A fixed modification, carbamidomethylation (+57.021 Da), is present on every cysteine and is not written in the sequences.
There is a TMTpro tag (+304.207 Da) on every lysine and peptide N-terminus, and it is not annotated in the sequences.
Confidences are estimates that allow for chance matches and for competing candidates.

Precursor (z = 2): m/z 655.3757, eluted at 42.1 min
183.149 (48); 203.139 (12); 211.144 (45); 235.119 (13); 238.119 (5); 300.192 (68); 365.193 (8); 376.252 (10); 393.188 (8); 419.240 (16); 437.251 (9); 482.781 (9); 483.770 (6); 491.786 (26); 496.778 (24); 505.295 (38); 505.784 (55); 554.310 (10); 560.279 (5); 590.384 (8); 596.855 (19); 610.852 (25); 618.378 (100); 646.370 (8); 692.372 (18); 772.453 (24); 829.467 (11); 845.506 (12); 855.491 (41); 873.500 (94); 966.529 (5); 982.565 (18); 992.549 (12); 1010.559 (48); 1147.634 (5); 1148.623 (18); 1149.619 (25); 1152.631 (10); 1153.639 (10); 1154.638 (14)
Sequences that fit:
  AELPGTHPLA	high
Formula: C53[13C]7H97N13[15N]2O17
Precursor mass error: +0.5 ppm
Backbone bonds with an ion: 8 of 9
Peak annotations:
internal LP-CO 183.149
y2 203.139
internal LP 211.144
internal HP 235.119
y3 300.192
b1 376.252
internal PGTH 393.188
y4-H2O 419.240
y4 437.251
b7-H2O^2+ 496.778
b2 505.295
b7^2+ 505.784
b8^2+ 554.310
a3 590.384
b9^2+ 610.852
b3 618.378
prec-H2O^2+ 646.370
y7 692.372
b5 772.453
a6 845.506
b6-H2O 855.491
b6 873.500
a7 982.565
b7-H2O 992.549
b7 1010.559

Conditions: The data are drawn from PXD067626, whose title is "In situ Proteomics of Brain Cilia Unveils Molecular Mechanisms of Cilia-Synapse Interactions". Material from Mus musculus was analysed. Sample details: extract: streptavidin-enriched biotinylated proteins; fraction: fraction 4. Enzyme: trypsin. Fragmentation: HCD.